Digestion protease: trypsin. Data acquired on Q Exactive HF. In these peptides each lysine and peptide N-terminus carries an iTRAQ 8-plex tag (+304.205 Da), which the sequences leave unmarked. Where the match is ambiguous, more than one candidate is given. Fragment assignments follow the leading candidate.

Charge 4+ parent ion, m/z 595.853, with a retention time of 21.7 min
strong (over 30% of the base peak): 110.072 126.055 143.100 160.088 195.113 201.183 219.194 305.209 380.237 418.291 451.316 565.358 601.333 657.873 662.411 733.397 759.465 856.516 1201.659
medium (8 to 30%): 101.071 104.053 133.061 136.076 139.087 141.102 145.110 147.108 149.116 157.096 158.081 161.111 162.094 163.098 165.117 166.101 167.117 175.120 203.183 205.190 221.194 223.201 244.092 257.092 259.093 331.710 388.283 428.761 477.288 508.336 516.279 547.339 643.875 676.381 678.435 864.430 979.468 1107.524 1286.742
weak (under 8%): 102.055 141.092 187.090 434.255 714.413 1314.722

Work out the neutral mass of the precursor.
2379.383 Da; that is (m/z − 1.00728) times 4.

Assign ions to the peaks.
y(1) +K at 451.316, y(2) +G at 508.336, y(3) +G at 565.358, y(4) +P at 662.411, y(4)(2+) at 331.710, y(5) +P at 759.465, y(5)(2+) at 380.237, y(6) +P at 856.516, y(6)(2+) at 428.761, y(7)(2+) +P at 477.288, b(8)(2+) at 516.279, b(10) +LG at 1201.659, b(10)(2+) at 601.333, b(11)(2+) +L at 657.873, b(12)(2+) +L at 714.413, immonium Q at 101.071, intact tag at 305.209

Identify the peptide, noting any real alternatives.
SRPQGSGGLGLLPPPPGGK
Probability correct: 0.99

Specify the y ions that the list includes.
y1, y2, y3, y4, y5, y6 and y7.

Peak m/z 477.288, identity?
m/z 477.288, ion y(7)(2+), the last 7 residues (PPPPGGK), charge 2+.

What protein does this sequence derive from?
Adaptin ear-binding coat-associated protein 1 (A0A3Q1FS19), residues 174 to 192; it is shared, with other genes numbering 2.

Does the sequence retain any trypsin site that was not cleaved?
Zero missed sites.